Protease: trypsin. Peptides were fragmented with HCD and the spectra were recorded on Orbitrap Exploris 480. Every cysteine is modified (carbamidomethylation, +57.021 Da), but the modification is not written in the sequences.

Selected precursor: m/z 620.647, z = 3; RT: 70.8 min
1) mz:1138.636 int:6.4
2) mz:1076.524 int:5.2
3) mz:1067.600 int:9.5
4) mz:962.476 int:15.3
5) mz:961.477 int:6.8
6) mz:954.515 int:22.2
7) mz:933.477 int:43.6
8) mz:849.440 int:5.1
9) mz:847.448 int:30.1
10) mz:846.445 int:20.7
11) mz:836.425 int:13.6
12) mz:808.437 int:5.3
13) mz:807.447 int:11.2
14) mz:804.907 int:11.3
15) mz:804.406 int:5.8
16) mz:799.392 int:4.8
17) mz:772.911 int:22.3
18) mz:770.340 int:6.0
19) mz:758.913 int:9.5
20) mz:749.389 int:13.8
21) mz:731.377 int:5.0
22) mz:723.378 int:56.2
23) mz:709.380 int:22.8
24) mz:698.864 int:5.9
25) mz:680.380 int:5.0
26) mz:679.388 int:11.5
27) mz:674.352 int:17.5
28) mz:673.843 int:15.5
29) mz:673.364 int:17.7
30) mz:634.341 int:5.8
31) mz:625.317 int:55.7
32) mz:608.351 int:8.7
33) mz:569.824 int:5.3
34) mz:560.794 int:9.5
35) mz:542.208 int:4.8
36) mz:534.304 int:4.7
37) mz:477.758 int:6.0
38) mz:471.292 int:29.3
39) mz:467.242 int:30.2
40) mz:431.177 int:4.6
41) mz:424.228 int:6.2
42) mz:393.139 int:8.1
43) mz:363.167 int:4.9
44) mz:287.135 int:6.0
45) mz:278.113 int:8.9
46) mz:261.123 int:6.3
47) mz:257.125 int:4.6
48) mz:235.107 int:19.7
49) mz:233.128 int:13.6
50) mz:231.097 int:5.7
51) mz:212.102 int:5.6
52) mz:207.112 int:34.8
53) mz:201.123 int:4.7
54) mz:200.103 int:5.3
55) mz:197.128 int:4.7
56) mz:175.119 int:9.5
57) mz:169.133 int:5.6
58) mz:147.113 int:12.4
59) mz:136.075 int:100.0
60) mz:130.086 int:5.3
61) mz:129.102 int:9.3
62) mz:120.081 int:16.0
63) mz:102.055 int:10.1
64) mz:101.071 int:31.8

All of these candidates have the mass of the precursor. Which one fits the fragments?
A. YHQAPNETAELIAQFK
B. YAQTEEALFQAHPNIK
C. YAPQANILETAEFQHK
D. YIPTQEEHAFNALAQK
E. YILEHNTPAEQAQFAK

Best fit: B
The b and y ion matches total 1 for A, 16 for B, 2 for C, 1 for D and 1 for E.

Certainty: confident
Annotated peaks: 147.113: y1, 471.292: y4, 608.351: y5, 679.388: y6, 807.447: y7, 954.515: y8, 477.758: y8(2+), 1067.600: y9, 534.304: y9(2+), 1138.636: y10, 569.824: y10(2+), 634.341: y11(2+), 698.864: y12(2+), 749.389: y13(2+), 235.107: b2, 363.167: b3, 129.102: y1-H2O, 130.086: y1-NH3, 804.406: y14-H2O(2+), 804.907: y14-NH3(2+), 207.112: a2, 431.177: int(TEEA), 101.071: Q immonium, 102.055: E immonium, 120.081: F immonium, 136.075: Y immonium